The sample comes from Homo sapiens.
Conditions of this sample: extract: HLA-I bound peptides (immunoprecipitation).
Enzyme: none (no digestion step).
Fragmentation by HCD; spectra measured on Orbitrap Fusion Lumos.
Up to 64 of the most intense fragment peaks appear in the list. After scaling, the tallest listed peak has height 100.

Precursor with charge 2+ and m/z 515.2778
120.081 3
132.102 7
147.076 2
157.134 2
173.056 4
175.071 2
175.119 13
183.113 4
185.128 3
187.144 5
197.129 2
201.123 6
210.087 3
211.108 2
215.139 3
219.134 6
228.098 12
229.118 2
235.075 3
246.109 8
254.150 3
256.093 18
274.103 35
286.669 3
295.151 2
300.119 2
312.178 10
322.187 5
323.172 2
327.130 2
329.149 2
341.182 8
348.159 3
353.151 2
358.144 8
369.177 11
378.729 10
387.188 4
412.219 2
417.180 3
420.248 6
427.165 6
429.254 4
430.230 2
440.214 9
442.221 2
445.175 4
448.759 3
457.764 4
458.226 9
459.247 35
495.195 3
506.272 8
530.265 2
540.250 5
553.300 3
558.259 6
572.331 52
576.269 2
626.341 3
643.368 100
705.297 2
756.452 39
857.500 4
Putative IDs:
- DGTLAIFHR - 99%
PTMs: none
Chemical formula: C46H72N14O13
Calculated monoisotopic mass: 1028.5403 Da
Precursor error: +0.7 ppm
Matched intensity: 79%
Bonds covered: 8 of 8
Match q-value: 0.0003
Residues whose order the peaks leave open: none
Peak identities: y5 at 643.368; y4 at 572.331; y6 at 756.452; y3 at 459.247; b3 at 274.103; b3-H2O at 256.093; y1 at 175.119; b4-H2O at 369.177; y2 at 312.178; y6(2+) at 378.729; b5-H2O at 440.214; b5 at 458.226; a3 at 246.109; parent-H2O(2+) at 506.272; y7-H2O(2+) at 420.248; y5(2+) at 322.187; internal TL-CO at 187.144; b2 at 173.056; y7 at 857.500; y8(2+) at 457.764; b4 at 387.188; y7(2+) at 429.254; internal TL at 215.139; y5-NH3 at 626.341; imm F at 120.081; y4(2+) at 286.669; internal LA at 185.128; b6-H2O at 553.300; y8-H2O(2+) at 448.759; a5 at 430.230; internal TL-H2O at 197.129; internal LA-CO at 157.134; y2-NH3 at 295.151; y3-NH3 at 442.221